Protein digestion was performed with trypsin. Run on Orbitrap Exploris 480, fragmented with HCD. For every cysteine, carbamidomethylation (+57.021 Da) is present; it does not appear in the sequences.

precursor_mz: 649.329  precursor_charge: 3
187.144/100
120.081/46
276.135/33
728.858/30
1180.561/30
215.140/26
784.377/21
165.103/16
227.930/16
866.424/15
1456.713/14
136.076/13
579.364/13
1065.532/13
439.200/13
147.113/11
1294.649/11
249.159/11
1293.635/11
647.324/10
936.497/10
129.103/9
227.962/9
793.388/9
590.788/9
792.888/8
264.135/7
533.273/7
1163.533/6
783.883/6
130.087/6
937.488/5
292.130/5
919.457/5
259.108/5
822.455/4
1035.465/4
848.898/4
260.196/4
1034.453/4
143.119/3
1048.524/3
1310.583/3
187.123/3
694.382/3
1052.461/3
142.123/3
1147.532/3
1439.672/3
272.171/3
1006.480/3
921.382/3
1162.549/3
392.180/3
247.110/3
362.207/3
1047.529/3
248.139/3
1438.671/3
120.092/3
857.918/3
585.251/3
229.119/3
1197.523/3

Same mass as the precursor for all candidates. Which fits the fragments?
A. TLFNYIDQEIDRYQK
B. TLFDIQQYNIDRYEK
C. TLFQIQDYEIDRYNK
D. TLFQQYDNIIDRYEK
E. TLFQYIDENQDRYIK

Option E.

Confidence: firm, 99%
Annotated peaks: 120.08 = immonium F | 129.10 = y1-H2O | 130.09 = y1-NH3 | 136.08 = immonium Y | 147.11 = y1 | 187.14 = a2 | 215.14 = b2 | 229.12 = int. ID | 248.14 = int. FQ-CO | 260.20 = y2 | 264.14 = int. QY-CO | 276.14 = int. FQ | 292.13 = int. QY | 362.21 = b3 | 392.18 = int. YID | 439.20 = int. FQY | 533.27 = y8++ | 579.36 = y4 | 590.79 = y9++ | 647.32 = y10++ | 694.38 = y5 | 728.86 = y11++ | 783.88 = y12-H2O++ | 784.38 = y12-NH3++ | 792.89 = y12++ | 793.39 = y12++ iso1 | 822.46 = y6 | 857.92 = y13-NH3++ | 866.42 = y13++ | 919.46 = y7-NH3 | 936.50 = y7 | 1047.53 = y8-H2O | 1048.52 = y8-NH3 | 1065.53 = y8 | 1162.55 = y9-H2O | 1163.53 = y9-NH3 | 1180.56 = y9 | 1293.64 = y10 | 1294.65 = y10 iso1 | 1439.67 = y11-NH3 | 1456.71 = y11